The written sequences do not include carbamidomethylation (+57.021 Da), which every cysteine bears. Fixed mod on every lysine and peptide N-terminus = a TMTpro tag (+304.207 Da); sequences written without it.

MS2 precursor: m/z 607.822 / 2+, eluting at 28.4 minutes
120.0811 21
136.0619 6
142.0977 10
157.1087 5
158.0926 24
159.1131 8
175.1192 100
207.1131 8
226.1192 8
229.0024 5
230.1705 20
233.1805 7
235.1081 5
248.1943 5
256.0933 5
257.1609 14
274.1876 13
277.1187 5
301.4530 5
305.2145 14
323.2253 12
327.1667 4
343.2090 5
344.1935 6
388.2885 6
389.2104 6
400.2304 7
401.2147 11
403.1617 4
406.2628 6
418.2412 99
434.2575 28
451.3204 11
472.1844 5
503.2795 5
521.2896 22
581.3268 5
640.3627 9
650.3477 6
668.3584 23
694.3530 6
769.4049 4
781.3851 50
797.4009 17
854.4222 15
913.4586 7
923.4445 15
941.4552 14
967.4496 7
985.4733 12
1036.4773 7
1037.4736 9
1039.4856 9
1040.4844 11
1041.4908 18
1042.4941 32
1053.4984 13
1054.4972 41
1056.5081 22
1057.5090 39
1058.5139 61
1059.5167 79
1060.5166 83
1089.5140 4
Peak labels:
  175.1192 y1
  274.1876 y2
  418.2412 y4
  694.3530 y6
  781.3851 y7
  434.2575 b1
  521.2896 b2
  668.3584 b3
  797.4009 b4
  854.4222 b5
  941.4552 b6
  157.1087 y1-H2O
  158.0926 y1-NH3
  257.1609 y2-NH3
  343.2090 y3-H2O
  344.1935 y3-NH3
  400.2304 y4-H2O
  401.2147 y4-NH3
  503.2795 b2-H2O
  650.3477 b3-H2O
  923.4445 b6-H2O
  406.2628 a1
  640.3627 a3
  769.4049 a4
  913.4586 a6
  207.1131 int. SF-CO
  235.1081 int. SF
  277.1187 int. FE
  120.0811 immonium F
  305.2145 whole tag
What it could be:
- ESFEGSVR (confidence 0.99)
Mods: only the fixed ones | Chemical formula: C46[13C]7H84N12[15N]2O18 | Intensity explained: 49% | Bonds covered: 7 of 7

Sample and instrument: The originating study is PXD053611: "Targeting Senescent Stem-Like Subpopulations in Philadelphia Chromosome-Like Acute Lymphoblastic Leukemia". Source organism: Mus musculus. The sample: run type: fraction series; material: leukemia cells from xenograft; health: CRLF2-rearranged Ph-like B-cell acute lymphoblastic leukemia; treatment: ruxolitinib in vivo; extract: TiO2 phosphopeptide enrichment; mixed channels: ruxolitinib 0, 3, 7, 28, 56 days in two xenograft models; fraction: 13. Enzyme: trypsin. Acquired on Q Exactive HF with HCD.